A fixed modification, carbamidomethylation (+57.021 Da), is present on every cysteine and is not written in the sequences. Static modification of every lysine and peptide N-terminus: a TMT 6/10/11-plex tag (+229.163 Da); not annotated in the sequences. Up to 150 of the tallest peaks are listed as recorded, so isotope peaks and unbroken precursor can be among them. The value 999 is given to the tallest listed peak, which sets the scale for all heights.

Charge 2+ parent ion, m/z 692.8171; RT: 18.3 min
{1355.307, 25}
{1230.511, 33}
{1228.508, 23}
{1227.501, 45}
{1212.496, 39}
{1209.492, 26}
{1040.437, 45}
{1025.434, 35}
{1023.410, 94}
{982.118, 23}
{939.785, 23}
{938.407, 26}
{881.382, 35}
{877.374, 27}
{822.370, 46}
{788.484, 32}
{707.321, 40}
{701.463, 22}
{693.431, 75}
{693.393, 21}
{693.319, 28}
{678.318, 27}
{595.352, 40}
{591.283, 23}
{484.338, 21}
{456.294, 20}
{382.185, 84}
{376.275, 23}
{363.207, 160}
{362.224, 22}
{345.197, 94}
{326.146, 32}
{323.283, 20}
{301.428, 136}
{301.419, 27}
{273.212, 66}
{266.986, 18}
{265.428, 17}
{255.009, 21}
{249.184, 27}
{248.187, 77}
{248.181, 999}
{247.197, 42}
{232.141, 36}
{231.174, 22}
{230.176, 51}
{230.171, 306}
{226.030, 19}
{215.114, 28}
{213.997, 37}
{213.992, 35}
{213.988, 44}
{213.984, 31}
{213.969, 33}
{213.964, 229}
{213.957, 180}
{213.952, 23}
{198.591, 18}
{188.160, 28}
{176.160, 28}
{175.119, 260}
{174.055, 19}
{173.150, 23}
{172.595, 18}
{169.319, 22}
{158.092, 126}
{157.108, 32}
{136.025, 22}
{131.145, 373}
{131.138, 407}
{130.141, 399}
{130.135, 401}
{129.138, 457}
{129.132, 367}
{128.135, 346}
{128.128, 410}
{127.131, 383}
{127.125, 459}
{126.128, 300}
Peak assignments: y1+ = 175.119; y2+ = 232.141; y6+ = 591.283; y7+ = 678.318; y9+ = 822.370; y10+ = 1040.437; b1+ = 345.197; b4+ = 707.321; b6+ = 881.382; b7+ = 938.407; b8+ = 1025.434; y1-H2O+ = 157.108; y1-NH3+ = 158.092; y2-NH3+ = 215.114; y10-NH3+ = 1023.410; intact tag = 230.171; reporter ion = 126.128; reporter ion = 127.125; reporter ion = 127.131; reporter ion = 128.128; reporter ion = 128.135; reporter ion = 129.132; reporter ion = 129.138; reporter ion = 130.135; reporter ion = 130.141; reporter ion = 131.138; reporter ion = 131.145; intact tag 13C = 231.174
Match: DW(diox)GSSSGSQGR
Certainty: probable, 90%
Modified residues: dioxidation on W2; Molecular formula: C52[13C]4H86N17[15N]O23; Calculated monoisotopic mass: 1383.6218 Da; Mass error: -1.5 ppm; Matched intensity: 64%; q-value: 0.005; Protein match: Disks large homolog 4 (Dlg4, Q62108); Protein's organism: Mus musculus; Neutral mass: 1383.620 Da; Stretches of unproven order: G3-S4

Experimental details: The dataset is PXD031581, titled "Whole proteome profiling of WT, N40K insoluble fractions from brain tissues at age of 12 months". Sample organism: Mus musculus. Protein digestion was performed with trypsin. Recorded with HCD fragmentation (instrument: Q Exactive HF).